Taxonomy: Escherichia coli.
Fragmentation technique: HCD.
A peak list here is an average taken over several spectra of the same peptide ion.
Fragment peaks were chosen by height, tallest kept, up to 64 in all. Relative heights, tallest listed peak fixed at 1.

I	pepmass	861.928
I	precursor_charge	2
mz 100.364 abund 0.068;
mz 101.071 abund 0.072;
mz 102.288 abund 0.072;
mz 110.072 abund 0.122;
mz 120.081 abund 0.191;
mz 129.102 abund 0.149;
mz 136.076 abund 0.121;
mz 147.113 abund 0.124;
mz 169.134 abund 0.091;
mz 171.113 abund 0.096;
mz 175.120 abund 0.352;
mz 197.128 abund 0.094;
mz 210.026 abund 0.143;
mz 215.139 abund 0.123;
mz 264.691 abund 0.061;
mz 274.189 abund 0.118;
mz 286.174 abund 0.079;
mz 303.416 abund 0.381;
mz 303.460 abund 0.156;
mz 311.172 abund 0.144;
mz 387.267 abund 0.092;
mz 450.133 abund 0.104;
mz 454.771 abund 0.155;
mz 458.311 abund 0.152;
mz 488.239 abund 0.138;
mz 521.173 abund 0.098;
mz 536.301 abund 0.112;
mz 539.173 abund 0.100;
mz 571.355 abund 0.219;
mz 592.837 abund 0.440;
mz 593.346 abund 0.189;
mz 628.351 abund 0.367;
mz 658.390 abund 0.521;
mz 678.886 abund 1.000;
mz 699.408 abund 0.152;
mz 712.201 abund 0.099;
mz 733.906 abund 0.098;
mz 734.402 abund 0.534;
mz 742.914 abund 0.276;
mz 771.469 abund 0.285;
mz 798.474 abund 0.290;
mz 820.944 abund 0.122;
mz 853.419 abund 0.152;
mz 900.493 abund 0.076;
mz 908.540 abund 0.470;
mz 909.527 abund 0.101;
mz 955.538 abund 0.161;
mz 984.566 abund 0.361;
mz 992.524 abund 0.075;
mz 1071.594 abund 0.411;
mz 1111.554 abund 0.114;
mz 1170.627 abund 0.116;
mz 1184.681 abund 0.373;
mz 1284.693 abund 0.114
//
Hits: {"SC(triox)QTALYHIAEALVR": "near certain"}
Mods: trioxidation on C2
Molecular formula: C73H119N21O25S
Monoisotopic mass: 1721.8407 Da
Share of listed intensity explained: 63%
Bond coverage: 12 of 14
Protein match: Isoleucine--tRNA ligase (ileS, P00956)
Position in protein: 747-761
Protein's organism: Escherichia coli
Stretches of unproven order: S1-C2, A10-E11
Annotated peaks:
175.120 y1
274.189 y2
387.267 y3
458.311 y4
658.390 y6
771.469 y7
908.540 y8
454.771 y8++
1071.594 y9
536.301 y9++
1184.681 y10
592.837 y10++
628.351 y11++
678.886 y12++
742.914 y13++
539.173 b5
733.906 y13-H2O++
734.402 y13-NH3++
450.133 b4-H2O
521.173 b5-H2O
853.419 prec-NH3++
286.174 int. TAL
101.071 Imm-Q
110.072 Imm-H
136.076 Imm-Y
593.346 y10++ M+1